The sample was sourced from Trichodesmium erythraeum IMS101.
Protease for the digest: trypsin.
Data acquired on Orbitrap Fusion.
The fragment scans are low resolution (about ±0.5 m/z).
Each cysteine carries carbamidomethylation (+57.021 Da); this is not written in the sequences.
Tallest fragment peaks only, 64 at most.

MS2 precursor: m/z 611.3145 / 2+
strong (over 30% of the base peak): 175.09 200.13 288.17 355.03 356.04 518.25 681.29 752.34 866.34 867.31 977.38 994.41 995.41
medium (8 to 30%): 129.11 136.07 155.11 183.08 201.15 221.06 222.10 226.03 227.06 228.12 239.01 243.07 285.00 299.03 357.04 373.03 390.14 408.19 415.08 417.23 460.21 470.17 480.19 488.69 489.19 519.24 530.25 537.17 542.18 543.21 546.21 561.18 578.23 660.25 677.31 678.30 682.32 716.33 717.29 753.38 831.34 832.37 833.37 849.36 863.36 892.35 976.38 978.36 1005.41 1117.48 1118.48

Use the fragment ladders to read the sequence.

Taking the precursor at m/z 611.3145 with its charge of 2+, we get a neutral mass of 1220.614 Da.

y ladder (C-terminus first), start = water + proton (19.018):
y1 175.09: +156.07 = R
y2 288.17: +113.08 = L/I
y3 417.23: +129.06 = E
y4 518.25: +101.02 = T
y5 681.29: +163.04 = Y
y6 752.34: +71.05 = A
y7 866.34: +114.00 = N
y8 994.41: +128.07 = K/Q
From the end of the y ladder to the whole peptide (MH+): 227.21 = a gap that may be A + R, or K/Q + V, or L/I + N (this step gives no order)

b ladder, read from the N-terminal end, beginning with a proton (1.007):
b2 228.12: +227.11 = a gap that may be A + R, or K/Q + V, or L/I + N (this step gives no order)
b4 470.17: +242.05 = a gap that may be E + L/I, or K/Q + N (this step gives no order)

That gives (227.11 Da)(K/Q)NAYTELR; these steps do not settle the rest. Any L could be I.

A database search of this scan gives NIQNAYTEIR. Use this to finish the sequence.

227.11: NI, 227.127 by calculation
Its calculated mass is 1220.615 Da, and the precursor gives 1220.614.

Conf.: 0.99
Ions assigned: immonium Y (136.07), y1 (175.09), a2 (200.13), b2 (228.12), y2 (288.17), y3 (417.23), b4 (470.17), y4 (518.25), y4+i (519.24), y5 (681.29), y5+i (682.32), y6 (752.34), y6+i (753.38), y7-17 (849.36), y7 (866.34), y7+i (867.31), y8-17 (977.38), y8-17+i (978.36), y8 (994.41), y8+i (995.41)